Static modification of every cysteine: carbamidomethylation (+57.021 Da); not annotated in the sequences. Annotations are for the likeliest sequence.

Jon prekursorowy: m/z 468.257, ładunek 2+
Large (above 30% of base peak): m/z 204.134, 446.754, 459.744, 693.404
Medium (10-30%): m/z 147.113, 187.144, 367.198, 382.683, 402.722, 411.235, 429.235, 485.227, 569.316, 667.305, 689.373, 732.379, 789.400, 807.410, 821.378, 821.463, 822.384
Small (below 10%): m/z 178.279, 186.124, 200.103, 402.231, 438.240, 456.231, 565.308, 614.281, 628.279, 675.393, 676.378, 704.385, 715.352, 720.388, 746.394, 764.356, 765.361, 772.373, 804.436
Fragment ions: 147.113 [y1], 204.134 [y2], 367.198 [y3], 693.404 [y6], 821.463 [y7], 411.235 [y7²⁺], 456.231 [b4], 569.316 [b5], 732.379 [b6], 789.400 [b7], 186.124 [y2-H2O], 676.378 [y6-NH3], 804.436 [y7-NH3], 402.722 [y7-NH3²⁺], 715.352 [b6-NH3], 772.373 [b7-NH3], 704.385 [a6], 459.744 [precursor-NH3²⁺]
Leading candidate: [Carbamyl]-AQGRIYGK - strong, 90%
Theoretical neutral mass: 934.4985 Da | Share of listed intensity explained: 53% | Bond coverage: 6 of 7 | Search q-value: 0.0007 | Precursor neutral mass: 934.499 Da

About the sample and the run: The study covers Homo sapiens and Mus musculus. Sample conditions: genotype: JMJD5 catalytically dead mutant. The digest was prepared with trypsin. Instrument: Orbitrap Fusion Lumos; fragmentation: HCD.